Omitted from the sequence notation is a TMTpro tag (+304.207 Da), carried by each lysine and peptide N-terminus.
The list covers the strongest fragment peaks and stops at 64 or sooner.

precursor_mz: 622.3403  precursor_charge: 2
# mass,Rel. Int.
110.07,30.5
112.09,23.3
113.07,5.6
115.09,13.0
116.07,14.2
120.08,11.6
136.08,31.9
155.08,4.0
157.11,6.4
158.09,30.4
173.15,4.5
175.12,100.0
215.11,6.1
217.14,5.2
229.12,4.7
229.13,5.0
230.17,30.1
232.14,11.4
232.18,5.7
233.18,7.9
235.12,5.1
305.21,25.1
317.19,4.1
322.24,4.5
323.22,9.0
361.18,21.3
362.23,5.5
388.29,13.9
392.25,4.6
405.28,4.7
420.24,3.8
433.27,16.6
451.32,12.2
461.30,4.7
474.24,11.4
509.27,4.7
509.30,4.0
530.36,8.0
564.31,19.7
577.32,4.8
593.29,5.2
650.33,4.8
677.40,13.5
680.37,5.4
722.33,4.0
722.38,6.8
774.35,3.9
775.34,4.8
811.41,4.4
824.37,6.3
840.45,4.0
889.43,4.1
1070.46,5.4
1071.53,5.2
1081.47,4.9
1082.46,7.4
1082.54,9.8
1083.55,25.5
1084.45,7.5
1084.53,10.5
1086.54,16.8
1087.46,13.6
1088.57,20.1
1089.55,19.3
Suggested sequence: QMIYSAAR
How sure: 0.99
Could also be: none close
Molecular formula: C48[13C]7H91N13[15N]2O15S; Calculated monoisotopic mass: 1242.6715 Da; Share of listed intensity explained: 39%; Protein match: Protein PRRC1 (PRRC1, Q96M27); Protein's organism: Homo sapiens; Measured neutral mass: 1242.666 Da
Peaks accounted for: 175.12 (y1) | 317.19 (y3) | 680.37 (y6) | 811.41 (y7) | 433.27 (b1) | 564.31 (b2) | 677.40 (b3) | 840.45 (b4) | 157.11 (y1-H2O) | 158.09 (y1-NH3) | 229.13 (y2-NH3) | 405.28 (a1) | 112.09 (immonium R-NH3) | 136.08 (immonium Y) | 305.21 (whole tag)

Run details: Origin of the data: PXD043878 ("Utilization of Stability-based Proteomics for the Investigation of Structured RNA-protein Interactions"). Organism(s): Homo sapiens. Experimental condition: strain: LNCaP; material: nuclear lysate. Proteins were proteolysed with trypsin. Setup: Orbitrap Exploris 480, HCD.